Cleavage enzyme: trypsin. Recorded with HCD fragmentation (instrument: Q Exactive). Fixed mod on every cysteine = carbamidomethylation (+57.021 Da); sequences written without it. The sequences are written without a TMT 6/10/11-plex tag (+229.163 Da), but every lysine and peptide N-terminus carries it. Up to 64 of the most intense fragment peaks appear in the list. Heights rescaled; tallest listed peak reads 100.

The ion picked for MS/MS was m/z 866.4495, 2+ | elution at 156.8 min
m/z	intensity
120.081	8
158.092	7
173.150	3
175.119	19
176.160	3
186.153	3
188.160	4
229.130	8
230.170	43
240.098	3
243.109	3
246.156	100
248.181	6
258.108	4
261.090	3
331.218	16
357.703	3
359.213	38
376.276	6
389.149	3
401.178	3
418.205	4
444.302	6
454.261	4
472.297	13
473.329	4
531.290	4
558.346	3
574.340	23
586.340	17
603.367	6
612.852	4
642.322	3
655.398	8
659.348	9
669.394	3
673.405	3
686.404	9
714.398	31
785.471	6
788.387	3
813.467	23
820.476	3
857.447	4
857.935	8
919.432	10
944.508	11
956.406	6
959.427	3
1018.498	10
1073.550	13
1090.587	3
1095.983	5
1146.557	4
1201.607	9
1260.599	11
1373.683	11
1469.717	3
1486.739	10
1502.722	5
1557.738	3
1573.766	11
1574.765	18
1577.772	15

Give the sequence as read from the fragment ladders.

The precursor m/z of 866.4495 at charge 2+ translates to a neutral mass of 1730.884 Da.

y ladder, starting at 19.018 for water plus a proton, read from the C-terminus:
y1 175.119: +156.101 = R
y2 246.156: +71.037 = A
y4 418.205: +172.049 = a gap consistent with D + G
y5 531.290: +113.085 = L/I
y6 659.348: +128.058 = Q
y7 788.387: +129.039 = E
y8 919.432: +131.045 = M
y9 1018.498: +99.066 = V
y10 1146.557: +128.059 = Q
y11 1260.599: +114.042 = N
y12 1373.683: +113.084 = L/I
The gap from the last y ion to the whole peptide (MH+) is 358.21, which corresponds to E with the terminal +229.16

b fragments, read from the N-terminus, starting with one proton (1.007):
b1 359.213: +358.206 = E with the terminal +229.16
b2 472.297: +113.084 = L/I
b3 586.340: +114.043 = N
b4 714.398: +128.058 = Q
b5 813.467: +99.069 = V
b6 944.508: +131.041 = M
b7 1073.550: +129.042 = E
b8 1201.607: +128.057 = Q
b(n) 1486.739: +285.132 = a gap consistent with E + R, or V + W
Last b ion to whole peptide (MH+, less water): 227.14 = a gap consistent with A + R, or L/I + N, or Q + V

Partial sequence: ELNQVMEQL<gap 172.049>AR. L = Leu or Ile.

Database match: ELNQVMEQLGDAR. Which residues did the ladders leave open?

172.049 Da is GD, whose residues add up to 172.048.
Its calculated mass is 1730.882 Da, and the precursor gives 1730.884.

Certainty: almost certain
Peak labels: 246.156: y2; 230.170: whole tag; 359.213: b1; 714.398: b4; 813.467: b5; 175.119: y1; 586.340: b3; 331.218: a1; 1073.550: b7; 472.297: b2; 1260.599: y11; 1373.683: y12; 944.508: b6; 1018.498: y9; 1486.739: b11; 919.432: y8; 659.348: y6; 1201.607: b8; 686.404: a4; 229.130: y2-NH3; 857.935: p-NH3++; 158.092: y1-NH3; 444.302: a2; 785.471: a5; 418.205: y4; 258.108: internal EQ; 1146.557: y10; 857.447: p-H2O++; 531.290: y5; 558.346: a3; 243.109: internal NQ; 389.149: internal MEQ; 401.178: y4-NH3; 261.090: internal ME; 788.387: y7; 240.098: internal EQ-H2O; 642.322: y6-NH3; 1469.717: b11-NH3